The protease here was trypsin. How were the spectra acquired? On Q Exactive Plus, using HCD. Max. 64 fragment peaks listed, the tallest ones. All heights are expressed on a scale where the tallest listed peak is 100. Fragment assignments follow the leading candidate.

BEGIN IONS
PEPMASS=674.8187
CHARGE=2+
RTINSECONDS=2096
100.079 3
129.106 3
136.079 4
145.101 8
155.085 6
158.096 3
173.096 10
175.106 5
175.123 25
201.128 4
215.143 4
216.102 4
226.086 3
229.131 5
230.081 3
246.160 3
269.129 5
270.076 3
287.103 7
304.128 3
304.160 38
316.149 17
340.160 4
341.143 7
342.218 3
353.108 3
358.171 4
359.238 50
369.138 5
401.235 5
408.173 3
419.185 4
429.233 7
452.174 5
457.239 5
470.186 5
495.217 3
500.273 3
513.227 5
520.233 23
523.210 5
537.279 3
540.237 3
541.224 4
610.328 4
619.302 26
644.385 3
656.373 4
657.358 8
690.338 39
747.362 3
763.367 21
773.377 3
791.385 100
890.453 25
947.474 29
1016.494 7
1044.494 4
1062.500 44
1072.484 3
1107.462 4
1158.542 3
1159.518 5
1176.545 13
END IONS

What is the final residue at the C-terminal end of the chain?
The residue is arginine (R).

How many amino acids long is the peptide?
Length: 13 residues.

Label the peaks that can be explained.
y_2 +ER at 304.160, y_3 +D at 419.185, y_4 +T at 520.233, y_5 +V at 619.302, y_6 +A at 690.338, y_7 +T at 791.385, y_8 +V at 890.453, y_9 +G at 947.474, y_10 +N[Deamidated] at 1062.500, y_11 +N at 1176.545, y_7-H2O at 773.377, y_10-H2O at 1044.494, y_11-H2O at 1158.542, y_11-NH3 at 1159.518, b_6-H2O at 540.237, b_6-NH3 at 541.224, internal VTD at 316.149

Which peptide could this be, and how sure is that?
ATNN[Deamidated]GVTAVTDER
Confidence: very high